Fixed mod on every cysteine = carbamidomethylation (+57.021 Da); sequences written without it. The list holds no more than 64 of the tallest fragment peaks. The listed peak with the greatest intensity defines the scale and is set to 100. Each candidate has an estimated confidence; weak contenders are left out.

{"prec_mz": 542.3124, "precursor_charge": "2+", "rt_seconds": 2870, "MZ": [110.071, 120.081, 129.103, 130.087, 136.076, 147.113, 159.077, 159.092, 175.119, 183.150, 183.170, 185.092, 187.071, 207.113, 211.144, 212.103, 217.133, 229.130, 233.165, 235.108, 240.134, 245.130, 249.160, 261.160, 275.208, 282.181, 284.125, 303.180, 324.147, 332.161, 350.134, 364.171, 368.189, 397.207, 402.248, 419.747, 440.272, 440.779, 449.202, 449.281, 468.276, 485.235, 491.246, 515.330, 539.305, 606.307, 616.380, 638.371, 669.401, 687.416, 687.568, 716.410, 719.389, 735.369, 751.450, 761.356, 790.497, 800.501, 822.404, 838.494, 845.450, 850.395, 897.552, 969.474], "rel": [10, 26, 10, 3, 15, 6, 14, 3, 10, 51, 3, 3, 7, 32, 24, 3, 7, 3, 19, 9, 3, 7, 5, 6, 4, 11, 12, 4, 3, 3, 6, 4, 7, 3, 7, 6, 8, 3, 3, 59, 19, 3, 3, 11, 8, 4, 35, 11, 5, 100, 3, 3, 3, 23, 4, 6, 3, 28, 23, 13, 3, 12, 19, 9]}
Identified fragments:
a2+ 159.08
y1+ 175.12
internal PI-CO 183.15
b2+ 187.07
internal PI 211.14
internal API 282.18
b3+ 284.13
y2+ 303.18
b4+ 397.21
y3+ 402.25
y8-H2O++ 440.27
y8++ 449.28
y4+ 515.33
y5+ 616.38
y6-H2O+ 669.40
y6+ 687.42
y7+ 800.50
y8+ 897.55
Top hit: DAPIATLVQR
Estimated confidence: 99%
Alternatives: none found
Modifications: none | Theoretical neutral mass: 1082.6084 Da | Precursor error: +1.7 ppm | Intensity explained: 53% | Bonds covered: 8 of 9 | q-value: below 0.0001 | Stretches of unproven order: D1-A2

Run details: The biological material was derived from Mus musculus. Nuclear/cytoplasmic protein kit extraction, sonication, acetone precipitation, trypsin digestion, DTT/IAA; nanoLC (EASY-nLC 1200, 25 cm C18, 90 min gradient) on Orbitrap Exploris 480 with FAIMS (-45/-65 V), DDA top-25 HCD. Recorded for this sample: material: primary myoblasts; genotype: floxed control (Tnf flox); time: 2 days differentiation; extract: cytoplasmic protein fraction. The peptides come from proteins digested with trypsin. How were the spectra acquired? On Orbitrap Exploris 480, using HCD.